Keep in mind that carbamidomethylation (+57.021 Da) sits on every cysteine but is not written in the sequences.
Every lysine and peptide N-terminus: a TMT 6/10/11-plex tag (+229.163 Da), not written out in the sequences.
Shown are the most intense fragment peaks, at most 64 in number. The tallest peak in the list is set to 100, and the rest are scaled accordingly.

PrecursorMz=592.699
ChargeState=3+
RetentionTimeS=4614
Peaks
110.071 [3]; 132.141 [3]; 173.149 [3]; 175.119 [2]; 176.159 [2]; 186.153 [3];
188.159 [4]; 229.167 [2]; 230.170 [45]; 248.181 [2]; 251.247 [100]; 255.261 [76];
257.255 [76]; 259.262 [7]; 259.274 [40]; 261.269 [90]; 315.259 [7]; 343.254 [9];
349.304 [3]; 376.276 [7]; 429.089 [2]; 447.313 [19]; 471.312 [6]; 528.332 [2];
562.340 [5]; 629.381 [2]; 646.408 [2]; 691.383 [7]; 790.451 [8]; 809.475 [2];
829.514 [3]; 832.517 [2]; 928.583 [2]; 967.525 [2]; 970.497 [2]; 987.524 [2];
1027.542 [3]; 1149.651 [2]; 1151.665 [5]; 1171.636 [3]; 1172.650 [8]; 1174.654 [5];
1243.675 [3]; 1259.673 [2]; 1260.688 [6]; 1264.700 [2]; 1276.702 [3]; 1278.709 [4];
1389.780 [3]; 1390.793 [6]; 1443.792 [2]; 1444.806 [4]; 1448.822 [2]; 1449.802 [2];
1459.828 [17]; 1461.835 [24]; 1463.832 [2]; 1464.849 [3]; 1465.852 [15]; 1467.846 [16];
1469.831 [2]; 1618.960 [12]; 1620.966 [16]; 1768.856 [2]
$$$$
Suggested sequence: LQGTKVEDAK
Match confidence: fairly high
Modifications: only the fixed ones
Formula: C70[13C]12H141N16[15N]3O23
Calculated mass: 1775.0761 Da
Share of listed intensity explained: 16%
Bonds covered: 9 of 9
From protein: Succinate--CoA ligase [ADP-forming] subunit beta, mitochondrial (MGAL_10B061959, A0A8B6DSZ3)
Position in protein: 428-437
Protein's organism: Mytilus galloprovincialis
Precursor neutral mass: 1775.075 Da
Order not fixed by the main ion series: none
Fragment ions:
* 230.170 = cleaved tag
* 315.259 = a(1)
* 343.254 = b(1)
* 376.276 = y(1)
* 447.313 = y(2)
* 471.312 = b(2)
* 528.332 = b(3)
* 562.340 = y(3)
* 629.381 = b(4)
* 691.383 = y(4)
* 790.451 = y(5)

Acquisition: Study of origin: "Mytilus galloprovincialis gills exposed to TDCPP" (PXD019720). Sample origin: Mytilus galloprovincialis. Recorded for this sample: run type: fraction series; material: gills; mixed conditions: control, solvent control (acetone) and TDCPP 10 µg/L at 7 and 28 days; extract: high pH reversed-phase peptide fraction; fraction: fraction 5. Enzymatic digestion was performed using trypsin. Instrument for these spectra: LTQ Orbitrap Elite.